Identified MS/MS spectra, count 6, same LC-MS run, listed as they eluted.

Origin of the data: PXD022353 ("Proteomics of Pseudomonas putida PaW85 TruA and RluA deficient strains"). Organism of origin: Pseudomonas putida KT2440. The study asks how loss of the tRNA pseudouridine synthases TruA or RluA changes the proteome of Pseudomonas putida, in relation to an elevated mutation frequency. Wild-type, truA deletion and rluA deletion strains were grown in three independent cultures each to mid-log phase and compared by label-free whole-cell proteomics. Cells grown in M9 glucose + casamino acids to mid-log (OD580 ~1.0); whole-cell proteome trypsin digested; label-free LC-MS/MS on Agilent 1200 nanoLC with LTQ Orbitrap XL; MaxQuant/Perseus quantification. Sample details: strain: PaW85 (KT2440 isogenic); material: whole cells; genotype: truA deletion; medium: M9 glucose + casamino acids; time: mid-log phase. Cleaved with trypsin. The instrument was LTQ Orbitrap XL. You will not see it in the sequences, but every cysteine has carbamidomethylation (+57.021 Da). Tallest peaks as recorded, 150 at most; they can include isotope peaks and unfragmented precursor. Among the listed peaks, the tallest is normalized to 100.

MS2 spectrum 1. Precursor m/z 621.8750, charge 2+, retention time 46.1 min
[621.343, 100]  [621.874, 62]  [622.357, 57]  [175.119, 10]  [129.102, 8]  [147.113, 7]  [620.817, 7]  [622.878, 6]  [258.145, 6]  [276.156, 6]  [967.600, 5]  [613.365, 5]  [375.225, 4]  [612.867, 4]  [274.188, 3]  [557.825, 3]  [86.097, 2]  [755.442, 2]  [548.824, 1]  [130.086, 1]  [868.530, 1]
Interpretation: ILRDEKIVEK
Confidence: high, 90%
Observed mass: 1241.735 Da
Labelled peaks: 86.097 [imm. L/I] | 129.102 [y1-H2O] | 130.086 [y1-NH3] | 147.113 [y1] | 258.145 [y2-H2O] | 276.156 [y2] | 375.225 [y3] | 548.824 [b9^2] | 612.867 [prec-H2O^2] | 613.365 [prec-NH3^2] | 621.874 [prec^2] | 755.442 [b6] | 868.530 [b7] | 967.600 [b8]

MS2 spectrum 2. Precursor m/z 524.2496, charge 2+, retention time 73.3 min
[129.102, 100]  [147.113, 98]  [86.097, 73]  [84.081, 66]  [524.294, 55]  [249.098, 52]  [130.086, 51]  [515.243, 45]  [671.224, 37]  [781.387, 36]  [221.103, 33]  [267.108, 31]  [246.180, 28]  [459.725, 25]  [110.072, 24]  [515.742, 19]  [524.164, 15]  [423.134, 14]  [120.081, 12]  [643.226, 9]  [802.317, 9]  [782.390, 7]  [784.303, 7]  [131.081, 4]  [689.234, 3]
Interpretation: EHCDFLVK
Confidence: very high, 99%
Observed mass: 1046.485 Da
Labelled peaks: 84.081 [imm. K-NH3] | 86.097 [imm. L/I] | 110.072 [imm. H] | 120.081 [imm. F] | 129.102 [y1-H2O] | 130.086 [y1-NH3] | 147.113 [y1] | 246.180 [y2] | 249.098 [b2-H2O] | 267.108 [b2] | 423.134 [internal-CDF] | 459.725 [y7^2] | 515.243 [prec-H2O^2] | 515.742 [prec-H2O^2 M+1] | 671.224 [b5-H2O] | 689.234 [b5] | 781.387 [y6] | 782.390 [y6 M+1] | 784.303 [b6-H2O] | 802.317 [b6]

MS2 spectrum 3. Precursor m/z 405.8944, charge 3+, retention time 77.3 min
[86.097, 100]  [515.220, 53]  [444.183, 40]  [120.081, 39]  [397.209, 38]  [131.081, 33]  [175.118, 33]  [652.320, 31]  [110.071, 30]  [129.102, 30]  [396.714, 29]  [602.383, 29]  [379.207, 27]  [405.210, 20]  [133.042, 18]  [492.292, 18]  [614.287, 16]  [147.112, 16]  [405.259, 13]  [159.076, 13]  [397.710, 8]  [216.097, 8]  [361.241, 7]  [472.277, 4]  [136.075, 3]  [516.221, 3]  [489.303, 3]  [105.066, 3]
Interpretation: RDGDAVIQTLK
Confidence: very high, 99%
Observed mass: 1214.661 Da
Labelled peaks: 86.097 [imm. L/I] | 129.102 [y1-H2O] | 147.112 [y1] | 361.241 [y3] | 444.183 [b4] | 472.277 [y4-NH3] | 489.303 [y4] | 515.220 [b5] | 516.221 [b5 M+1] | 602.383 [y5] | 614.287 [b6]

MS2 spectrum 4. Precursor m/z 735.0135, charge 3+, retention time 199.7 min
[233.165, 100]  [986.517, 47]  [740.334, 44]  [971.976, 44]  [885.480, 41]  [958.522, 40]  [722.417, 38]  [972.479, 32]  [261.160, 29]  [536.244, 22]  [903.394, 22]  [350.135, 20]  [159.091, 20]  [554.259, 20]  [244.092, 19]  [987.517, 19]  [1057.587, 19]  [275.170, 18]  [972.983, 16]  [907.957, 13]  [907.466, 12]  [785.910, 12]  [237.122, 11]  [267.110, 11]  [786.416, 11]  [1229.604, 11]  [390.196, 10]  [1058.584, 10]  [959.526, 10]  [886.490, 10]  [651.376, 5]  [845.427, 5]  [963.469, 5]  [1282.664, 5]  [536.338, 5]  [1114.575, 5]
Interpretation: EHTSVWYADGATYADYLLK
Confidence: very high, 99%
Observed mass: 2202.019 Da
Labelled peaks: 159.091 [imm. W] | 244.092 [internal-ADG] | 267.110 [b2] | 350.135 [internal-YAD] | 536.244 [b5-H2O] | 536.338 [y4] | 554.259 [b5] | 651.376 [y5] | 722.417 [y6] | 740.334 [b6] | 885.480 [y7] | 886.490 [y7 M+1] | 903.394 [b7] | 986.517 [y8] | 987.517 [y8 M+1] | 1114.575 [y10] | 1229.604 [y11]

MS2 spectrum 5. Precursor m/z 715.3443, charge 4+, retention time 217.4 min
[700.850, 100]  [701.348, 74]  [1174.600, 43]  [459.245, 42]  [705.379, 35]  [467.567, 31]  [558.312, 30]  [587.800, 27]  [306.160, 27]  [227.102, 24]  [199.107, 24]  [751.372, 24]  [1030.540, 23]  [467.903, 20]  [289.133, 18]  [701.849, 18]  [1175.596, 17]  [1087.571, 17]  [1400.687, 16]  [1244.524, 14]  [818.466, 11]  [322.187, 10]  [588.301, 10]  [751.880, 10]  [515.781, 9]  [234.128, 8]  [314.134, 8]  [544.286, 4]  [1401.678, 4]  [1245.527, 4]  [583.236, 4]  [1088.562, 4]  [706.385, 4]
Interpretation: WFNDEKGYGFITPESGPDLFVHFR
Confidence: high, 90%
Observed mass: 2857.348 Da
Labelled peaks: 199.107 [internal-TP] | 227.102 [internal-PE] | 306.160 [a2] | 314.134 [internal-PES] | 322.187 [y2] | 459.245 [y3] | 467.567 [y12^3] | 467.903 [y12^3 M+1] | 515.781 [y8^2] | 544.286 [y9^2] | 558.312 [y4] | 583.236 [internal-PESGPD] | 587.800 [y10^2] | 588.301 [y10^2 M+1] | 700.850 [y12^2] | 701.348 [y12^2 M+1] | 701.849 [y12^2 M+2] | 705.379 [y5] | 706.385 [y5 M+1] | 751.372 [y13^2] | 751.880 [y13^2 M+1] | 818.466 [y6] | 1030.540 [y8] | 1087.571 [y9] | 1174.600 [y10] | 1175.596 [y10 M+1] | 1244.524 [b10] | 1245.527 [b10 M+1] | 1400.687 [y12]

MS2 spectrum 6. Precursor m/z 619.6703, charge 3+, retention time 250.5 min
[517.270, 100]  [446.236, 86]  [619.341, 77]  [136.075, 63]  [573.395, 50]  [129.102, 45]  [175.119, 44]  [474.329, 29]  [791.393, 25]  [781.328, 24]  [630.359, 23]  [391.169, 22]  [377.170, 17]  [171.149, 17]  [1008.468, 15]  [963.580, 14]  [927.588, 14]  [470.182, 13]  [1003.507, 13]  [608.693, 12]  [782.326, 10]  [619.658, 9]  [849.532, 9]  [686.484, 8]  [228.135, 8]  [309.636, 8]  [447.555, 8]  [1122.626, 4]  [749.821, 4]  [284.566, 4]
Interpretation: M(ox)QGHPDVINYLVTLLK
Confidence: high, 90%
Observed mass: 1855.989 Da
Labelled peaks: 129.102 [y1-H2O] | 136.075 [imm. Y] | 391.169 [b7^2] | 470.182 [b4] | 474.329 [y4] | 573.395 [y5] | 686.484 [y6] | 781.328 [b7] | 782.326 [b7 M+1] | 849.532 [y7] | 963.580 [y8] | 1008.468 [b9]